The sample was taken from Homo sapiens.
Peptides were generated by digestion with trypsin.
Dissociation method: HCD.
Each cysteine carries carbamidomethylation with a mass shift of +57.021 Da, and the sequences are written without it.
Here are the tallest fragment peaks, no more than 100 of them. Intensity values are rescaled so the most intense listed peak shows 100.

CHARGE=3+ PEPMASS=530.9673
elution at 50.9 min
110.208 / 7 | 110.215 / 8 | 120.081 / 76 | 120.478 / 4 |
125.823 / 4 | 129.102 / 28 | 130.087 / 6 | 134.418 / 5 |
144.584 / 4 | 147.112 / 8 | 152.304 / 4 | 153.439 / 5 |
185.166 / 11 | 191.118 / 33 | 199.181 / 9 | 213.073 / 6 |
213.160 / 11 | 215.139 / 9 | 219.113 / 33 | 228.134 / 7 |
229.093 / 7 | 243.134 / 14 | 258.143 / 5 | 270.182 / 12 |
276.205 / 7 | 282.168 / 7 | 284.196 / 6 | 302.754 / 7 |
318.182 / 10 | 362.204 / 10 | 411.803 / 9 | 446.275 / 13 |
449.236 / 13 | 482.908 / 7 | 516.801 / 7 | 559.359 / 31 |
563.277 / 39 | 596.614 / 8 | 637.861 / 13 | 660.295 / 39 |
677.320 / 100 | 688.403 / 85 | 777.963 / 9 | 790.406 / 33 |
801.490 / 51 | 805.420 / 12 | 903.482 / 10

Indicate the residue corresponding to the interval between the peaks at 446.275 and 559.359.
The gap comes to 113.084. The residue that fits is leucine or isoleucine (L/I), residue mass 113.084.

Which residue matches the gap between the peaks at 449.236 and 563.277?
Spacing 114.041 -> asparagine (N), residue mass 114.043.

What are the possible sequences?
- KFAVLEILNNSSQK, probability 99%

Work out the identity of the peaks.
{"147.112": "y1 +K", "362.204": "y3 +SQ", "449.236": "y4 +S", "563.277": "y5 +N", "677.320": "y6 +N", "790.406": "y7 +L", "903.482": "y8 +I", "446.275": "b4", "559.359": "b5 +L", "688.403": "b6 +E", "801.490": "b7 +I", "129.102": "y1-H2O", "130.087": "y1-NH3", "258.143": "y2-NH3", "660.295": "y6-NH3", "185.166": "int(VL-CO)", "191.118": "int(FA-CO)", "213.160": "int(VL)", "215.139": "int(LE-CO)", "219.113": "int(FA)", "228.134": "int(LN)", "229.093": "int(NN)", "243.134": "int(LE)", "284.196": "int(AVL)", "318.182": "int(FAV)", "120.081": "F immonium"}

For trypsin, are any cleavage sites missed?
1, namely after K1.